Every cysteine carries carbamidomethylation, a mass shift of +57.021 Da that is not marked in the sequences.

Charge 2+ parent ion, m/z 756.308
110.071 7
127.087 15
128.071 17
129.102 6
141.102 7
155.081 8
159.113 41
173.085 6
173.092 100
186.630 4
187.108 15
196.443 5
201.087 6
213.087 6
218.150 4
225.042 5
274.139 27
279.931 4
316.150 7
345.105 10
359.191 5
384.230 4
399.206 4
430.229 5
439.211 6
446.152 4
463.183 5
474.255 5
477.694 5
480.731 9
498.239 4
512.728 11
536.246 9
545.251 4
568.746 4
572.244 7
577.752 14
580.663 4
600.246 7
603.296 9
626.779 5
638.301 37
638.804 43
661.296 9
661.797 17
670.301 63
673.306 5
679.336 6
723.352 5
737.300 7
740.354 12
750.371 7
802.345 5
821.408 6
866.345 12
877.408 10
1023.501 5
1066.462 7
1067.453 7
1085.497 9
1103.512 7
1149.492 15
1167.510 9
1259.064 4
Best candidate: TAASWEEETDGCR - 0.90
Intensity explained: 17% | Backbone bonds with an ion: 3 of 12 | Organism: Sparus aurata | Measured neutral mass: 1510.601 Da | Order not shown by the fragments: T1-A2, A3-E6, E8-R13
Fragment ions: 737.300 [y6] | 866.345 [y7] | 173.092 [b2] | 155.081 [b2-H2O]

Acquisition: The biological material was derived from Sparus aurata. Experimental condition: material: skin mucus; treatment: hypoxia. The protease here was trypsin. Spectra were acquired on Q Exactive.